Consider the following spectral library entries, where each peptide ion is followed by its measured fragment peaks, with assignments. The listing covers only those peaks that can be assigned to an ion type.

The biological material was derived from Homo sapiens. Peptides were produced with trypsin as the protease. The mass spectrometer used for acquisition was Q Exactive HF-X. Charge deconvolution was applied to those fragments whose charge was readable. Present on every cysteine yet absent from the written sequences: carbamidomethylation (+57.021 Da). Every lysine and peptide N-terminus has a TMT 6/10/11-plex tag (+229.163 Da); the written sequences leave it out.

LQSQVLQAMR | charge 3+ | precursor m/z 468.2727
101.071 35 immonium Q
104.053 10 immonium M
112.087 8 immonium R-17
158.093 23 y1-17
172.108 5 internal QA-28
175.090 9 internal AM-28
175.119 78 y1
185.165 9 internal VL-28
198.088 11 internal QS-18
200.104 8 internal QA
203.085 7 internal AM
213.160 5 internal VL
216.098 10 internal QS
230.171 97 tag ion
242.150 21 internal LQ
289.134 23 y2-17
306.160 18 y2
313.188 14 internal LQA
315.260 30 a1
331.144 5 internal QAM
341.219 4 internal QVL
343.255 95 b1
360.171 14 y3-17
377.197 45 y3
443.320 11 a2
471.314 100 b2
487.246 12 y4-18
488.229 26 y4-17
505.256 78 y4
540.336 66 b3-18
558.346 46 b3
601.314 4 y5-17
618.341 90 y5
658.410 30 a4
668.394 16 b4-18
686.405 84 b4
717.410 33 y6
757.478 8 a5
785.474 18 b5
828.443 4 y7-17
Match probability: 99%

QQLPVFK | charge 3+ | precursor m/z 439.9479
101.071 5 immonium Q
120.081 19 immonium F
230.171 52 tag ion
330.235 8 a1
358.230 49 b1
376.276 35 y1
458.293 17 a2
469.262 1 b2-17
486.288 100 b2
523.346 66 y2
571.378 12 a3
599.373 31 b3
622.414 17 y3
719.465 30 y4
Match probability: 90%
Close rivals: QQIPVFK (confidence 5%)

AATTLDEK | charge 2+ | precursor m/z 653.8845
230.171 70 tag ion
273.213 15 a1
301.208 23 b1
344.250 7 a2
372.245 18 b2
376.277 17 y1
445.298 3 a3
455.283 1 b3-18
473.293 14 b3
487.309 3 y2-18
505.319 35 y2
546.346 3 a4
556.330 3 b4-18
574.341 13 b4
620.347 10 y3
659.431 2 a5
669.413 2 b5-18
687.425 5 b5
733.432 6 y4
802.453 25 b6
834.480 6 y5
903.503 2 a7
931.497 6 b7
935.527 8 y6
1006.565 9 y7
1306.766 100 precursor
Match probability: 99%

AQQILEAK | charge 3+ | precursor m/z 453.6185
101.071 5 immonium Q
102.055 4 immonium E
230.171 100 tag ion
273.213 5 a1
301.208 27 b1
359.247 3 y1-17
376.277 58 y1
429.267 28 b2
447.314 29 y2
529.331 13 a3
540.300 2 b3-17
557.326 51 b3
576.357 24 y3
642.414 3 a4
670.411 10 b4
689.441 10 y4
Match probability: 99%